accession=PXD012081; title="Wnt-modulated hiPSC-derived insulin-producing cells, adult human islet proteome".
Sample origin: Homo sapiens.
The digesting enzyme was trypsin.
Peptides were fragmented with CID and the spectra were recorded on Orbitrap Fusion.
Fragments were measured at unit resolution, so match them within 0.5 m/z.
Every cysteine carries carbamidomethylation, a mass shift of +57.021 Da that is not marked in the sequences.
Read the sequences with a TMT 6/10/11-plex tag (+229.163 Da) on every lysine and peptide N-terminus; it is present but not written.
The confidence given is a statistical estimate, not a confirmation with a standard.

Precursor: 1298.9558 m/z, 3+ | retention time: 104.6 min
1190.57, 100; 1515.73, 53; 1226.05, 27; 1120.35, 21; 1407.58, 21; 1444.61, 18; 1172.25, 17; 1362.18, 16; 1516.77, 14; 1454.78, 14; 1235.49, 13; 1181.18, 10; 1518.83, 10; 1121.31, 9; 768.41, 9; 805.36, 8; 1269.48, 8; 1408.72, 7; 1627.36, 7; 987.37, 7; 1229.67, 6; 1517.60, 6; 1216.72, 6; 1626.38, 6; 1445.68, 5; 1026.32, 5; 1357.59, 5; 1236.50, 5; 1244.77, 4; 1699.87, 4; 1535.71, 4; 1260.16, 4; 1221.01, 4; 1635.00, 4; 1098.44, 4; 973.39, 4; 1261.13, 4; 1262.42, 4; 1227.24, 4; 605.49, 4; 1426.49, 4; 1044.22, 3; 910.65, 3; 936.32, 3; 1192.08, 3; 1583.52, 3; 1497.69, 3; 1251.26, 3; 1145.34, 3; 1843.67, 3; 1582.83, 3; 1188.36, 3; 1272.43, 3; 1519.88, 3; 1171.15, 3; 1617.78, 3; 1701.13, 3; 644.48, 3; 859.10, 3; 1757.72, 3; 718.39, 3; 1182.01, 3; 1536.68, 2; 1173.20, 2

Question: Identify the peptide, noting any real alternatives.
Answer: EEGVSQQGQGAGSAPSGSGSSWVQGDDPSMSLTQK
Probability: 0.99

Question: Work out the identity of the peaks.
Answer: 718.39: y4, 768.41: y12^2, 805.36: y5, 987.37: b7, 1098.44: y19^2, 1120.35: y8, 1121.31: y8 iso1, 1190.57: y21^2, 1226.05: y22^2, 1235.49: y9, 1236.50: y9 iso1, 1269.48: y23^2, 1357.59: b12, 1362.18: y26^2, 1407.58: y11, 1408.72: y11 iso1, 1444.61: b13, 1445.68: b13 iso1, 1454.78: y28^2, 1497.69: b14-H2O, 1515.73: b14, 1516.77: b14 iso1, 1518.83: y29^2, 1535.71: y12, 1582.83: y30^2, 1626.38: y31^2, 1843.67: b18

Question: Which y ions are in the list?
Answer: y4, y5, y8, y9, y11, y12, y19, y21, y22, y23, y26, y28, y29, y30 and y31.

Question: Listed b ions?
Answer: b7, b12, b13, b14 and b18.

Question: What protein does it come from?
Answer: 182 kDa tankyrase-1-binding protein (TNKS1BP1, Q9C0C2), residues 521 to 555.

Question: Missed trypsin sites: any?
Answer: Missed cleavages: none.